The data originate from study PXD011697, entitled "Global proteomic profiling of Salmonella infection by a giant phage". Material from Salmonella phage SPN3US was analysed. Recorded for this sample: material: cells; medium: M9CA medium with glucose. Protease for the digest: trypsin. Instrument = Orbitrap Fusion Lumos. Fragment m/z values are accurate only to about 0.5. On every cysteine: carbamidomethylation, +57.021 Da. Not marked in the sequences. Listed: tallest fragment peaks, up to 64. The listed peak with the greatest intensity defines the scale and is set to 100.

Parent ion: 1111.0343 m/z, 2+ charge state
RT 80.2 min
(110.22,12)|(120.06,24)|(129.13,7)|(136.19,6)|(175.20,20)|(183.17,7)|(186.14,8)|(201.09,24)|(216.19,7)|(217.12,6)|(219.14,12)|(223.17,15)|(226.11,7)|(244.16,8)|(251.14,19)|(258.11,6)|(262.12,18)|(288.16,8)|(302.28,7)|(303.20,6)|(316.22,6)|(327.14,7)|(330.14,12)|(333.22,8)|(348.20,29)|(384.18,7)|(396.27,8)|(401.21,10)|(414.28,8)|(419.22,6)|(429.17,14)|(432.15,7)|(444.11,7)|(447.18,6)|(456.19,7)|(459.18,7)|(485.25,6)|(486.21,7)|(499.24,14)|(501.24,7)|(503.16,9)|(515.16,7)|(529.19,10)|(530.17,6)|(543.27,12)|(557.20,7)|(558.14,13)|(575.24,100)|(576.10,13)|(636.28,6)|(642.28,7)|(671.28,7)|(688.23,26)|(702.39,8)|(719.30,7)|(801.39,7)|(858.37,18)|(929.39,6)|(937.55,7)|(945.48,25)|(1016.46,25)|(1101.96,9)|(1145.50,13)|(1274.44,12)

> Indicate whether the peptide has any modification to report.
No, none to report.

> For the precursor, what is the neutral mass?
A neutral mass of 2220.054 Da follows from (m/z − 1.00728) × 2.

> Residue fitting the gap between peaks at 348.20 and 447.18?
The two peaks differ by 98.98; this matches valine (V), residue mass 99.07.

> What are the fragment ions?
* 120.06 = imm F
* 175.20 = y1
* 183.17 = b2-18
* 201.09 = b2
* 244.16 = y2-18
* 262.12 = y2
* 330.14 = b3-18
* 348.20 = b3
* 419.22 = a4
* 429.17 = b4-18
* 447.18 = b4
* 486.21 = b5-18
* 557.20 = y5-18
* 558.14 = y5-17
* 575.24 = y5
* 576.10 = y5 isotope
* 671.28 = y6-17
* 688.23 = y6
* 702.39 = b7-17
* 719.30 = b7
* 801.39 = y7
* 858.37 = y8
* 929.39 = b9-18
* 937.55 = y18^2
* 945.48 = y9
* 1016.46 = y10
* 1101.96 = parent-18^2
* 1145.50 = y11
* 1274.44 = y12

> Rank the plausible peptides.
* EAFVGQSEVEEASGLLPSESR, very high, 99%

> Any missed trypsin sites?
Missed sites: 0.

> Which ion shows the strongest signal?
For m/z 575.24, the assignment is y5: the last 5 residues (PSESR), charge 1+.